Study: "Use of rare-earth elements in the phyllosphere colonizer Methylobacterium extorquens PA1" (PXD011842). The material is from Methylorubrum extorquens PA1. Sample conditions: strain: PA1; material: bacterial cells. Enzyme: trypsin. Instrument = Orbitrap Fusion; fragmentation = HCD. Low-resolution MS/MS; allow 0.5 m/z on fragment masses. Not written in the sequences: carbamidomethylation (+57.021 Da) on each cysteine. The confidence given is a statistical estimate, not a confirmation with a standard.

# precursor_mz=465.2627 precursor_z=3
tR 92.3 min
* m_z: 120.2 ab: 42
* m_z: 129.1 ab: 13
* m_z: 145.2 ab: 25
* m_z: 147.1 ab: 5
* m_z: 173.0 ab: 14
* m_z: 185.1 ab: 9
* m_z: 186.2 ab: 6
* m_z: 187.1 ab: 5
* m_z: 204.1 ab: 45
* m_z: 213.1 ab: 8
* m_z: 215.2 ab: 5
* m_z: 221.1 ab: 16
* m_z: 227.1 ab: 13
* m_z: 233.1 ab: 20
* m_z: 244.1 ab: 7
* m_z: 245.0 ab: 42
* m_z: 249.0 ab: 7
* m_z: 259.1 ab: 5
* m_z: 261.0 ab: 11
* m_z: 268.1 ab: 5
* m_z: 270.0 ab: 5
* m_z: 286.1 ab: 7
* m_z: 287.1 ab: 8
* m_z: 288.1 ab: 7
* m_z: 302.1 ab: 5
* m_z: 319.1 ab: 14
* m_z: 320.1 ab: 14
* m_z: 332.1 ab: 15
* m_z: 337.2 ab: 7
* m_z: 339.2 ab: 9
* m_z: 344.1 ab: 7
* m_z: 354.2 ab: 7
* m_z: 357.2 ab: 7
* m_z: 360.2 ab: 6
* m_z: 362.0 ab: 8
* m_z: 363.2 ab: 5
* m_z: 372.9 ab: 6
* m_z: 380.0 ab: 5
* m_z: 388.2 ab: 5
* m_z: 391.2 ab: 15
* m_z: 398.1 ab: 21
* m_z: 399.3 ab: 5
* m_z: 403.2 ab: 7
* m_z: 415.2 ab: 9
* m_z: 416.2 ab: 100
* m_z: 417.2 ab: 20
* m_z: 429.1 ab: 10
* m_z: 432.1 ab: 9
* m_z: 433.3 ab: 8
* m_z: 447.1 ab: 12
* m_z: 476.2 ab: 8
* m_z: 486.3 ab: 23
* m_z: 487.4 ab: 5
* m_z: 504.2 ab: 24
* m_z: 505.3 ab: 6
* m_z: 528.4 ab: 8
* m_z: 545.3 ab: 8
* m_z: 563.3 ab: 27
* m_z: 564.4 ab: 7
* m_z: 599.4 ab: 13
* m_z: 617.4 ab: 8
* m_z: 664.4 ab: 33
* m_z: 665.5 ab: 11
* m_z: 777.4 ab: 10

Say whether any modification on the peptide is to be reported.
The answer is no.

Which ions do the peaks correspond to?
y1+ +K at 147.1, y2+ +G at 204.1, y3+ +D at 319.1, y4+ +P at 416.2, y5+ +F at 563.3, y6+ +T at 664.4, y7+ +I at 777.4, b2+ +TA at 173.0, b3+ +F at 320.1, b5+ +IA at 504.2, b6+ +L at 617.4, y1-H2O+ at 129.1, y5-H2O+ at 545.3, b4-H2O+ at 415.2, b5-H2O+ at 486.3, b6-H2O+ at 599.4, a2+ at 145.2, a5+ at 476.2, imm. F at 120.2, y4+ 13C at 417.2, b5-H2O+ 13C at 487.4, b5+ 13C at 505.3, y5+ 13C at 564.4, y6+ 13C at 665.5

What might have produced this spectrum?
TAFIALITFPDGK
Posterior probability: 99%

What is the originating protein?
Large ribosomal subunit protein uL2 (rplB, A9W4Q4), residues 89 to 101.